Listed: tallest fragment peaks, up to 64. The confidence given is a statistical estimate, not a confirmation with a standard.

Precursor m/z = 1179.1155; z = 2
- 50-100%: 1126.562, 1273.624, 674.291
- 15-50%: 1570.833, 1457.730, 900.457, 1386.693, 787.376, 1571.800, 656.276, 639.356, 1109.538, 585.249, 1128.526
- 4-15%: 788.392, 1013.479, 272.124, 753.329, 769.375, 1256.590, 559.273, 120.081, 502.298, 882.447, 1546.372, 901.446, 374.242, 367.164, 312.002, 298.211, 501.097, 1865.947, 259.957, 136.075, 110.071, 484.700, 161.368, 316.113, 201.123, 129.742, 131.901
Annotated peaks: y3 +NLK = 374.242; y4 +Q = 502.298; y5 +H = 639.356; y9 = 1126.562; y10 +F = 1273.624; y11 +L = 1386.693; y13 +LA = 1570.833; b7 = 674.291; b8 +I = 787.376; b9 +L = 900.457; b14 = 1457.730; b15 +N = 1571.800; y9-NH3 = 1109.538; y10-NH3 = 1256.590; b6-H2O = 585.249; b7-H2O = 656.276; b8-H2O = 769.375; b9-H2O = 882.447; a2 = 201.123; AEA internal = 272.124; AIL internal = 298.211; PENFHQ internal = 753.329; H immonium = 110.071; F immonium = 120.081
Likeliest peptide: DLSSAEAILALFPENFHQNLK - 0.99
Theoretical neutral mass: 2356.2063 Da; Explained intensity: 78%; Cleavages seen: 11 of 20; Residues the ladder does not order: D1-A7, P13-E14, N19-K21

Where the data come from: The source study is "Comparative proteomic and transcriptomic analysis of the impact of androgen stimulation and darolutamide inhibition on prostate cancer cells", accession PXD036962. The sample was taken from Homo sapiens. Androgen-sensitive VCaP prostate cancer cells were stimulated with the synthetic androgen R1881 and treated with the AR antagonist darolutamide, and profiled by label-free proteomics at two time points. The study compares protein responses with transcript responses to androgen stimulation and AR inhibition. Conditions of this sample: strain: VCaP; material: prostate cancer cell line. Enzymatic digestion was performed using trypsin. These are HCD spectra acquired on Q Exactive Plus.